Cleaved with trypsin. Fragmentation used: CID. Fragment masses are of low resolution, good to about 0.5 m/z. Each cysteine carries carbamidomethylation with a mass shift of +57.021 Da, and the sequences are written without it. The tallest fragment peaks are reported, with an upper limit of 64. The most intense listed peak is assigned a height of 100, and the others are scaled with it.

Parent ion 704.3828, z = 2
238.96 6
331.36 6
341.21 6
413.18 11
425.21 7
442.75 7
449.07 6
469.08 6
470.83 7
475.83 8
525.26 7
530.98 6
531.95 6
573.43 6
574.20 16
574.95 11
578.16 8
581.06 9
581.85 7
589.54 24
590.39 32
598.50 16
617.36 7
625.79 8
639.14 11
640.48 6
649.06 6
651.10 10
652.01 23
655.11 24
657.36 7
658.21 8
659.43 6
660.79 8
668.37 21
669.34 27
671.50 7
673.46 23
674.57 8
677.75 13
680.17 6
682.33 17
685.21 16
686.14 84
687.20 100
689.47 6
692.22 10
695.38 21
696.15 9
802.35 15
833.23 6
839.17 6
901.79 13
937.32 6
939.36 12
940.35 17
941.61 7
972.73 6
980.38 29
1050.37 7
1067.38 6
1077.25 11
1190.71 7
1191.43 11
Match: VIQQHVENEIAK, probability 0.99
Modifications: none
Elemental formula: C61H102N18O20
Precursor mass error: -0.5 ppm
Cleavages seen: 8 of 11
Measured neutral mass: 1406.751 Da
Stretches of unproven order: V6-E7, N8-E9, A11-K12
Fragment assignments:
574.20	y5
802.35	y7
939.36	y8
1067.38	y9
598.50	y10(2+)
655.11	y11(2+)
341.21	b3
469.08	b4
1077.25	b9
1190.71	b10
685.21	y6-H2O
686.14	y6-NH3
1050.37	y9-NH3
687.20	b6-H2O
578.16	a5
695.38	precursor-H2O(2+)